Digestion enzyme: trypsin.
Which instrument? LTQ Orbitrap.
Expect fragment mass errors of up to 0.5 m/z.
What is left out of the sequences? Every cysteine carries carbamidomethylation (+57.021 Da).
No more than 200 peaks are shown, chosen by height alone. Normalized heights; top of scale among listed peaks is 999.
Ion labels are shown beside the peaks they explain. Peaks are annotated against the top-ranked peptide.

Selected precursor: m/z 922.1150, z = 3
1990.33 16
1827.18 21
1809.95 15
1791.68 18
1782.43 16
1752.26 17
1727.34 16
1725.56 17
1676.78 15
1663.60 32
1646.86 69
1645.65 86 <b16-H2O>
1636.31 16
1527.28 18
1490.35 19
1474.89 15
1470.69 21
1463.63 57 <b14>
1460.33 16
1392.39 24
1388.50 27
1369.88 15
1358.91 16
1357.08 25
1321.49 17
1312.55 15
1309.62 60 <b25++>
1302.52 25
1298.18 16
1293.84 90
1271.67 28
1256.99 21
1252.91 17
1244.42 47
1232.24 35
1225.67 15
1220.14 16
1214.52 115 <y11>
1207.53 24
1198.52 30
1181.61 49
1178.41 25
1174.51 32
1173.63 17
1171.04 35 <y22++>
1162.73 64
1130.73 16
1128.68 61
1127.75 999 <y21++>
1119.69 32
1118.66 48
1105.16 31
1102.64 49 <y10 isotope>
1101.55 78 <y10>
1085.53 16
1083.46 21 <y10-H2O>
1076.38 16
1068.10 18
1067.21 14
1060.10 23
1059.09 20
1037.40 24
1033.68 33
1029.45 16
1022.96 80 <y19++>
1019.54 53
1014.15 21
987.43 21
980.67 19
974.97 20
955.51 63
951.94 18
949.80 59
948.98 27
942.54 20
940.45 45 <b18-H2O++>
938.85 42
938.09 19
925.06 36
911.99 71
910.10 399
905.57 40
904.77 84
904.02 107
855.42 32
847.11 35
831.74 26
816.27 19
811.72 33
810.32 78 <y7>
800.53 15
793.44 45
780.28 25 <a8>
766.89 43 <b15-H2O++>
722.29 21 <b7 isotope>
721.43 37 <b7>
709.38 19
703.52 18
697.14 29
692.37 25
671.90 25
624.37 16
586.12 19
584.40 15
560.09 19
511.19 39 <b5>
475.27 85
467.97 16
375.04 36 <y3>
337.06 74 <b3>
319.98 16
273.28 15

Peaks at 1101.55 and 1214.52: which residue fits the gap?
Observed difference: 112.97. Matching residue: leucine or isoleucine (L/I). Residue mass: 113.08.

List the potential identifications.
(-17.03)-QPQSSPLSVEEQVASLYAGTNGYLDK, probability 0.99

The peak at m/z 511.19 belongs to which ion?
It is b5 at m/z 511.19: the first 5 residues (QPQSS), charge 1+.

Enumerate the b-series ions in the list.
b3, b5, b7, b14 and b25.